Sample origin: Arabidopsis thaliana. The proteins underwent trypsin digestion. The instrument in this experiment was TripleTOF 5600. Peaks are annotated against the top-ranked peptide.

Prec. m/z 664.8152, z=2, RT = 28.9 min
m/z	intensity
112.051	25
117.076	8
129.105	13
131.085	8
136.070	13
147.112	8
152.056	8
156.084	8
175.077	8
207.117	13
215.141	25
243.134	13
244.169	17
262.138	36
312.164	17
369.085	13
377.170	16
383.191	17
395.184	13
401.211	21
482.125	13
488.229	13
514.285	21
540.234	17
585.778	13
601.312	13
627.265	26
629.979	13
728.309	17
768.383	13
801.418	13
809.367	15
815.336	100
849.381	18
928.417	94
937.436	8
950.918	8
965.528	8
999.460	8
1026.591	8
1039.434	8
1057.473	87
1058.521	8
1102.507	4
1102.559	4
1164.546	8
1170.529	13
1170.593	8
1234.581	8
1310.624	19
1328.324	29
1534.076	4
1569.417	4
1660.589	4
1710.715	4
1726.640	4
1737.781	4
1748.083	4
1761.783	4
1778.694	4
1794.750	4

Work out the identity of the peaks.
y1 147.112; y2 262.138; y4 540.234; y5 627.265; y6 728.309; y7 815.336; y8 928.417; y9 1057.473; y10 1170.529; y10²⁺ 585.778; b4 401.211; b5 514.285; b6 601.312; b4-H2O 383.191; a3 244.169; int. IE 243.134

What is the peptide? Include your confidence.
SAIELSTSDYDK
How sure: 0.98

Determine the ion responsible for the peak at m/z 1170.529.
You are looking at y10 at m/z 1170.529, which corresponds to the last 10 residues (IELSTSDYDK), charge 1+.

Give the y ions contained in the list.
y1, y2, y4, y5, y6, y7, y8, y9 and y10.

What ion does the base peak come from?
The peak at m/z 815.336 is the ion y7, which here means the last 7 residues (STSDYDK), charge 1+.

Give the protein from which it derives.
Chaperonin CPN60, mitochondrial (CPN60, P29197), residues 381 to 392; number of other genes with the same peptide: 1.